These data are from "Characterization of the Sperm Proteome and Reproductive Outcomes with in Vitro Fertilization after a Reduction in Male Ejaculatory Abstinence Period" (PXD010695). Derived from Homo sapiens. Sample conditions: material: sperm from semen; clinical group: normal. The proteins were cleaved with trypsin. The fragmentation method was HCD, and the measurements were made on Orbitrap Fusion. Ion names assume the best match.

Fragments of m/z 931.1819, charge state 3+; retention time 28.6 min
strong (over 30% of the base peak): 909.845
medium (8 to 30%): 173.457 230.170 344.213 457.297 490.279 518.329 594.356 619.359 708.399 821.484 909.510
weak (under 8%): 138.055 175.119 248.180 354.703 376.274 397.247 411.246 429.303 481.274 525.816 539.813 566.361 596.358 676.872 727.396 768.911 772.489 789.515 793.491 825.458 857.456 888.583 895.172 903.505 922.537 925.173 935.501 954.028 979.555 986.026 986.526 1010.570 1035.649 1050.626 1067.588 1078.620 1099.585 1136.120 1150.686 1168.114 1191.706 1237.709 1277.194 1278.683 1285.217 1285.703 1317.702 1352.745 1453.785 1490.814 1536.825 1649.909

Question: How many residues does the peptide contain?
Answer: The peptide has 21 residues.

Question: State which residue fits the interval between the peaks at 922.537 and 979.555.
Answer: The peaks are 57.018 apart, matching glycine (G) with residue mass 57.021.

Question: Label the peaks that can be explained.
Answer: y1 +R (175.119) | y5 (789.515) | y6 +V (888.583) | y7 +F (1035.649) | y7²⁺ (518.329) | y8 +D (1150.686) | y9 +S (1237.709) | y9²⁺ (619.359) | y10 +D (1352.745) | y10²⁺ (676.872) | y11 +T (1453.785) | y11²⁺ (727.396) | y13²⁺ +LM[Oxidation] (857.456) | y15²⁺ +GV (935.501) | y16²⁺ +T (986.026) | y18²⁺ +NI (1099.585) | y19²⁺ +H (1168.114) | b1 +[TMT6plex]-N (344.213) | b2 +L (457.297) | b3 +H (594.356) | b4 +N (708.399) | b4²⁺ (354.703) | b5 +I (821.484) | b5²⁺ (411.246) | b6 +T (922.537) | b7 +G (979.555) | b7²⁺ (490.279) | b8 +V (1078.620) | b8²⁺ (539.813) | b9 +L (1191.706) | b9²⁺ (596.358) | y5-NH3 (772.489) | y12-CH4SO (1536.825) | y13-CH4SO (1649.909) | y13-CH4SO²⁺ (825.458) | y15-CH4SO²⁺ (903.505) | y16-CH4SO²⁺ (954.028) | y18-CH4SO²⁺ (1067.588) | y19-CH4SO²⁺ (1136.120) | b7-H2O²⁺ (481.274) | b12-CH4SO (1490.814) | b12-H2O²⁺ (768.911) | a2 (429.303) | a3 (566.361) | a5 (793.491) | a8 (1050.626) | precursor-CH4SO³⁺ (909.845) | precursor-H2O³⁺ (925.173) | whole tag (230.170) | y16²⁺ isotope (986.526)

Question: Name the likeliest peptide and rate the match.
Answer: [TMT6plex]-NLHNITGVLM[Oxidation]TDSDFVSAVK[TMT6plex]R
Assignment confidence: 0.99